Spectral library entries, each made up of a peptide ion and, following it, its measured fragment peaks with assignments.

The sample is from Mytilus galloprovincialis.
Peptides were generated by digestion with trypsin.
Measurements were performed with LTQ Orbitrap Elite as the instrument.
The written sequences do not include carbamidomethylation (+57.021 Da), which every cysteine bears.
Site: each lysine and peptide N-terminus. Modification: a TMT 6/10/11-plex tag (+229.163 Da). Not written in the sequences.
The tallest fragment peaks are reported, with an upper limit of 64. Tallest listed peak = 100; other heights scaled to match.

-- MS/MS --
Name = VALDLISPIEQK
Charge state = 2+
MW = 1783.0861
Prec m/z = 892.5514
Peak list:
ion 102.147: 4.8
ion 173.150: 7.1
ion 188.160: 4.5
ion 205.862: 4.3
ion 229.167: 4.3
ion 230.170: 100.0 (intact tag)
ion 251.248: 64.0
ion 253.242: 52.3
ion 253.254: 55.9
ion 255.248: 60.6
ion 255.261: 39.0
ion 257.255: 34.6
ion 259.262: 24.1
ion 259.274: 28.6
ion 261.268: 32.6
ion 267.357: 4.0
ion 288.926: 4.2
ion 300.156: 12.1 (internal ALD)
ion 301.243: 20.0 (a1)
ion 316.546: 4.9
ion 329.238: 29.5 (b1)
ion 340.187: 4.3 (internal PIE)
ion 355.100: 4.2
ion 359.240: 4.1
ion 376.276: 15.9 (y1)
ion 384.450: 4.0
ion 388.798: 4.6
ion 395.214: 4.7
ion 400.277: 20.0 (b2)
ion 420.686: 5.3
ion 421.843: 4.2
ion 435.885: 4.5
ion 436.013: 4.5
ion 500.236: 7.0
ion 504.334: 12.0 (y2)
ion 520.978: 4.9
ion 556.955: 4.7
ion 557.385: 6.7
ion 568.857: 4.5
ion 597.499: 4.7
ion 608.547: 5.3
ion 628.387: 74.9 (b4)
ion 633.376: 14.1 (y3)
ion 671.155: 4.8
ion 676.762: 5.2
ion 689.177: 5.2
ion 741.472: 22.8 (b5)
ion 759.334: 5.6
ion 776.978: 5.2
ion 840.394: 5.3
ion 843.509: 21.6 (y5)
ion 854.548: 11.0 (b6)
ion 930.546: 8.4 (y6)
ion 1081.753: 6.0
ion 1097.855: 6.2
ion 1187.918: 6.7
ion 1220.499: 8.7
ion 1322.003: 6.7
ion 1329.838: 6.5
ion 1355.918: 7.3
ion 1370.239: 6.9
ion 1479.430: 7.2
ion 1535.613: 7.2
ion 1588.381: 8.0
Conf.: 0.99

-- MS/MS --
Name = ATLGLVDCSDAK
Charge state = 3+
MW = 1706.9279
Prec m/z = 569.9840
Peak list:
ion 102.055: 9.9
ion 110.071: 47.0
ion 120.080: 10.7
ion 133.043: 18.9 (imm(C(cam)))
ion 141.102: 10.5
ion 175.119: 22.3
ion 192.102: 13.4
ion 206.141: 8.6
ion 230.170: 76.9 (intact tag)
ion 245.182: 8.9
ion 248.181: 18.8
ion 253.242: 67.5
ion 253.254: 71.6
ion 255.248: 100.0
ion 255.261: 72.1
ion 259.262: 44.0
ion 259.275: 46.6
ion 261.268: 50.2
ion 343.254: 10.3
ion 376.276: 87.2 (y1)
ion 402.256: 20.2 (b2)
ion 406.211: 36.0
ion 431.056: 8.2
ion 447.311: 19.1 (y2)
ion 473.329: 24.4
ion 515.338: 14.1 (b3)
ion 521.303: 17.4
ion 562.339: 18.8 (y3)
ion 563.279: 8.6
ion 572.361: 88.9 (b4)
ion 579.297: 14.6
ion 622.484: 8.2
ion 649.374: 8.8 (y4)
ion 650.333: 14.5
ion 685.442: 36.3 (b5)
ion 743.460: 24.2
ion 784.504: 8.9 (b6)
ion 798.230: 8.5
ion 809.399: 10.5 (y5)
ion 815.415: 8.6
ion 912.905: 8.3
ion 931.292: 9.8
ion 931.950: 9.3
ion 1019.781: 9.8
ion 1043.368: 9.8
ion 1046.025: 9.2
ion 1099.867: 9.9
ion 1100.242: 9.2
ion 1115.925: 10.3
ion 1131.285: 13.1
ion 1231.678: 12.1
ion 1237.990: 12.4
ion 1298.930: 10.0
ion 1417.525: 10.6
ion 1420.065: 11.8
ion 1420.490: 20.6
ion 1423.577: 10.6
ion 1443.787: 12.5
ion 1448.085: 11.5
ion 1467.666: 10.7
ion 1483.645: 11.4
ion 1525.820: 11.3
ion 1530.267: 11.5
ion 1569.805: 12.1
Conf.: 0.99